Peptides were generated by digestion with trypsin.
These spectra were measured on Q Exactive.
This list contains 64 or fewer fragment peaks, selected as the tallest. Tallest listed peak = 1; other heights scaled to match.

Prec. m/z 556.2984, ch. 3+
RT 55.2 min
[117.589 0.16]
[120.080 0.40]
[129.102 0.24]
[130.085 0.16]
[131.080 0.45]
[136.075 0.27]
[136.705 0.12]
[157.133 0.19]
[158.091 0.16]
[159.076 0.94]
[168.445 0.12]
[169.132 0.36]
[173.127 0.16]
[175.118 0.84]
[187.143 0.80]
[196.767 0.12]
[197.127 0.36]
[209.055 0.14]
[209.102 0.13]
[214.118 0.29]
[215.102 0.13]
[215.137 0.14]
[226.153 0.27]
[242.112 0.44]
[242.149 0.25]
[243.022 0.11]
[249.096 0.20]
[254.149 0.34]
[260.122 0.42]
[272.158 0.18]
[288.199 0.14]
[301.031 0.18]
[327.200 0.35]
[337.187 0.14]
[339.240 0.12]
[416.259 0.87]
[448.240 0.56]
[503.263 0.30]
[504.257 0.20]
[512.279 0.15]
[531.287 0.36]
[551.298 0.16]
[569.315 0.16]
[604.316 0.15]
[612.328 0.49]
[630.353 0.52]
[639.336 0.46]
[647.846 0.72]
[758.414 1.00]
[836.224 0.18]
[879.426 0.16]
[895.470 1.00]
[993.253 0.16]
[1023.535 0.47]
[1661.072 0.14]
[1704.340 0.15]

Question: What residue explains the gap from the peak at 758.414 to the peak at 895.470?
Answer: The spacing comes out at 137.056. That corresponds to histidine (H), residue mass 137.059.

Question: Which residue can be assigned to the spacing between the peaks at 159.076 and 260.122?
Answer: Measured gap 101.046 versus residue mass 101.048: a match to threonine (T).

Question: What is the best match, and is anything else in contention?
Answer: TGTIASLQHQVDQLR [confident, 99%]

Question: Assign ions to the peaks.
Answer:
* 895.470 = y7
* 758.414 = y6
* 159.076 = b2
* 416.259 = y3
* 175.118 = y1
* 187.143 = TI-CO internal
* 647.846 = y11 2+
* 448.240 = y7 2+
* 630.353 = y5
* 612.328 = y10 2+
* 1023.535 = y8
* 639.336 = y11-NH3 2+
* 131.080 = a2
* 242.112 = b3-H2O
* 260.122 = b3
* 197.127 = TI-H2O internal
* 254.149 = GTI-H2O internal
* 503.263 = y8-H2O 2+
* 242.149 = LQ internal
* 272.158 = GTI internal
* 158.091 = y1-NH3
* 512.279 = y8 2+
* 288.199 = y2
* 215.137 = TI internal
* 215.102 = VD internal

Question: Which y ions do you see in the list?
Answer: y1, y2, y3, y5, y6, y7, y8, y10 and y11.

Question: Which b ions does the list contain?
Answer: b2 and b3.

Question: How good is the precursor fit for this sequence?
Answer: The theoretical value, m/z 556.3006, yields a relative error of -3.9 ppm.

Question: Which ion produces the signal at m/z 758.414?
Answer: You are looking at y6 at m/z 758.414, which corresponds to the last 6 residues (QVDQLR), charge 1+.